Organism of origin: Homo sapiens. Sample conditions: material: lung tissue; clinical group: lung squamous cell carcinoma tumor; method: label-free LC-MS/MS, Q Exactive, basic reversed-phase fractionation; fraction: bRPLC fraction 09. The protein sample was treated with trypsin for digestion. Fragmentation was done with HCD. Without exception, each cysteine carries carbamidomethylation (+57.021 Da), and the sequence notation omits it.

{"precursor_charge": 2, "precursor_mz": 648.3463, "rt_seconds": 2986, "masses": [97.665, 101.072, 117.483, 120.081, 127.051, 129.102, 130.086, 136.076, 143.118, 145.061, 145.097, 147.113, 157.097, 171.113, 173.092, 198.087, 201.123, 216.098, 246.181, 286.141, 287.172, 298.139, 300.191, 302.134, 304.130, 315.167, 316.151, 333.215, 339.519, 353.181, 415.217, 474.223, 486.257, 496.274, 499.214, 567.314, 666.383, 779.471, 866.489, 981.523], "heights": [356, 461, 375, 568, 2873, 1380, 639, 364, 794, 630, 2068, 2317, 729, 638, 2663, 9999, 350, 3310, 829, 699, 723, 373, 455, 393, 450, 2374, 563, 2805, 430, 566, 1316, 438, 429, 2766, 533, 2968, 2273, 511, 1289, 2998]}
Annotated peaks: y1 at 147.11; y2 at 246.18; y3 at 333.22; y4 at 496.27; y5 at 567.31; y6 at 666.38; y7 at 779.47; y8 at 866.49; y9 at 981.52; b1 at 145.06; b2 at 216.10; b3 at 315.17; y1-H2O at 129.10; y1-NH3 at 130.09; b2-H2O at 198.09; b5-H2O at 499.21; a3 at 287.17; int. AV-CO at 143.12; int. AV at 171.11; int. SL at 201.12; int. AVD at 286.14; int. DSL-H2O at 298.14; int. SLV at 300.19; int. VDS at 302.13; int. DSL at 316.15; int. VDSL at 415.22; imm Y at 136.08
Shortlist:
  [Carbamyl]-TAVDSLVAYSVK	almost certain, 99%
Elemental formula: C57H94N14O20
Intensity explained: 78%
Backbone bonds with an ion: 11 of 11
Measured neutral mass: 1294.678 Da
Stretches of unproven order: none